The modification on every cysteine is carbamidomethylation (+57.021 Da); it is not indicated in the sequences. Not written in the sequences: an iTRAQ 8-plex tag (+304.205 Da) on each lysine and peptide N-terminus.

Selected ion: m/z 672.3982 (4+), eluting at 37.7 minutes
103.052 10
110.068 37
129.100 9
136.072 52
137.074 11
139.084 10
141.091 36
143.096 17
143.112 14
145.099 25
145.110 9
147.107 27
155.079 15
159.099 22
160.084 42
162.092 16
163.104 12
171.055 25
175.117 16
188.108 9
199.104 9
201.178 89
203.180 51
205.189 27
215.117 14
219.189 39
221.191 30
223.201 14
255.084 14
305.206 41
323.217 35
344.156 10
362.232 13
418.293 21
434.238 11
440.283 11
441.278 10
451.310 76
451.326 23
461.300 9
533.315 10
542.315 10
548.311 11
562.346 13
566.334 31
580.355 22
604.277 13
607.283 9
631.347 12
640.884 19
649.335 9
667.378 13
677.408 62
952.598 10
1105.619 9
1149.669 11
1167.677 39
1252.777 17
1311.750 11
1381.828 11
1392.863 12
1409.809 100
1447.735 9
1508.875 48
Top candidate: KSQASGIEVIQLFPEK
Assignment confidence: very strong, 99%
Modified residues: only the fixed ones; Calculated mass: 2685.5833 Da; Precursor mass error: -7.3 ppm; Share of listed intensity explained: 29%; Taxon: Mus musculus
Identified fragments:
103.052 10 ?
110.068 37 ?
129.100 9 ?
136.072 52 ?
137.074 11 ?
139.084 10 ?
141.091 36 ?
143.096 17 ?
143.112 14 ?
145.099 25 ?
145.110 9 ?
147.107 27 ?
155.079 15 ?
159.099 22 ?
160.084 42 ?
162.092 16 ?
163.104 12 ?
171.055 25 ?
175.117 16 ?
188.108 9 ?
199.104 9 ?
201.178 89 ?
203.180 51 ?
205.189 27 ?
215.117 14 ?
219.189 39 ?
221.191 30 ?
223.201 14 ?
255.084 14 ?
305.206 41 ?
323.217 35 ?
344.156 10 internal QASG
362.232 13 ?
418.293 21 ?
434.238 11 ?
440.283 11 ?
441.278 10 ?
451.310 76 y1
451.326 23 ?
461.300 9 ?
533.315 10 y6^2
542.315 10 ?
548.311 11 ?
562.346 13 y2-H2O
566.334 31 ?
580.355 22 y2
604.277 13 ?
607.283 9 ?
631.347 12 ?
640.884 19 b7^2
649.335 9 ?
667.378 13 ?
677.408 62 y3
952.598 10 b3
1105.619 9 ?
1149.669 11 b6-H2O
1167.677 39 b6
1252.777 17 ?
1311.750 11 ?
1381.828 11 ?
1392.863 12 ?
1409.809 100 b8
1447.735 9 ?
1508.875 48 b9

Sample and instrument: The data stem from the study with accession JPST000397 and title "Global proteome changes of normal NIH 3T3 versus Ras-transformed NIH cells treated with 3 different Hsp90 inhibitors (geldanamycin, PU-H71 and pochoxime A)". organism=Mus musculus. Sample conditions: material: cultured fibroblast cells; time: 24 h treatment; medium: DMEM with 10% fetal bovine serum; mixed in run: normal NIH-3T3 and Ras-transformed NIH-3T3 cells treated with vehicle (DMSO), geldanamycin, PU-H71 or pochoxime A. Digestion of the proteins employed trypsin. The instrument used was TripleTOF 5600.